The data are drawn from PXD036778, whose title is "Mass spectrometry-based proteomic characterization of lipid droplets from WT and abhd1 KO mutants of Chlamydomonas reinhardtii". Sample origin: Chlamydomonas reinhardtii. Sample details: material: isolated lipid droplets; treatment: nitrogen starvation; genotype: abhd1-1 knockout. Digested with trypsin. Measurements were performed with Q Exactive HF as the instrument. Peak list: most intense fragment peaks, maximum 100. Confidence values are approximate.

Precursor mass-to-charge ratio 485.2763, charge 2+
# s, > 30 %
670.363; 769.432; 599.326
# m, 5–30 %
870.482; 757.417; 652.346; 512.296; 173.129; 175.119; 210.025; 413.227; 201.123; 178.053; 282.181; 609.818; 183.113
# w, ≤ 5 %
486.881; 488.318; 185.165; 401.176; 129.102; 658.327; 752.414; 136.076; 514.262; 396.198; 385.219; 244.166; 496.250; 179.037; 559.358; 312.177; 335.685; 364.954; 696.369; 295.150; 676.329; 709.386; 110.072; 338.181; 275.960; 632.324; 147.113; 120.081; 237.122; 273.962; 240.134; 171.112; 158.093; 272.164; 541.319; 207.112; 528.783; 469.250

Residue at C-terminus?
It is arginine (R).

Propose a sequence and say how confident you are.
{"VTVASVTHR": "99%"}

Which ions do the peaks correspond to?
  110.072 immonium H
  158.093 y1-NH3
  171.112 int(VA)
  173.129 a2
  175.119 y1
  183.113 b2-H2O
  201.123 b2
  282.181 b3-H2O
  295.150 y2-NH3
  312.177 y2
  335.685 y6^2
  338.181 int(VTH)
  385.219 y7^2
  396.198 y3-NH3
  413.227 y3
  512.296 y4
  599.326 y5
  652.346 y6-H2O
  670.363 y6
  769.432 y7
  870.482 y8